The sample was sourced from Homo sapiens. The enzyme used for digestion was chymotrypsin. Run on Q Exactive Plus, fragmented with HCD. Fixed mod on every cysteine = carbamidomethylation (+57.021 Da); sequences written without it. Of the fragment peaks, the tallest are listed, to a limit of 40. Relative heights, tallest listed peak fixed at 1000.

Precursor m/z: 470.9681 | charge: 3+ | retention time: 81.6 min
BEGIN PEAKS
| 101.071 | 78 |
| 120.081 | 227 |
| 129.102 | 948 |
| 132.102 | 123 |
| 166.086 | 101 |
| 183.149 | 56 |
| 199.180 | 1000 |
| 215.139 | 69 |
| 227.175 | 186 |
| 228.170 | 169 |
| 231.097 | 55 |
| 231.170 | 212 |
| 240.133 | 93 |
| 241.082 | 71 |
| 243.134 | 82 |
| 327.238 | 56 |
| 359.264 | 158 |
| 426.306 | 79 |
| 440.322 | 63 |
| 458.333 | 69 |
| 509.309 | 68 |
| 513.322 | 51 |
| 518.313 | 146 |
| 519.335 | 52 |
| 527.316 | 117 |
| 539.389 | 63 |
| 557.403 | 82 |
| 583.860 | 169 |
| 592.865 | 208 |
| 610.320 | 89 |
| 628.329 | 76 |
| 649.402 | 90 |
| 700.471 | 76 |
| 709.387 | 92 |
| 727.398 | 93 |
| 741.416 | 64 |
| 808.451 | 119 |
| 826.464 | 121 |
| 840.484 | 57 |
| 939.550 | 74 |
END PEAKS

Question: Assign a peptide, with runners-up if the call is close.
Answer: LIEEQKIVVKVL, probability 99%

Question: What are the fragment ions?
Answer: 132.10 is y1, 231.17 is y2, 359.26 is y3, 458.33 is y4, 557.40 is y5, 592.87 is y10++, 649.40 is y11++, 227.18 is b2, 741.42 is b6, 440.32 is y4-H2O, 519.34 is y9-H2O++, 583.86 is y10-H2O++, 199.18 is a2, 215.14 is int. IE-CO, 228.17 is int. VK, 243.13 is int. IE, 327.24 is int. VVK, 426.31 is int. VVKV, 101.07 is immonium Q

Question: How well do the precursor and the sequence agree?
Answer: That is an error of -2.3 ppm, since the calculated m/z is 470.9692.

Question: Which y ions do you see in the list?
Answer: y1, y2, y3, y4, y5, y10 and y11.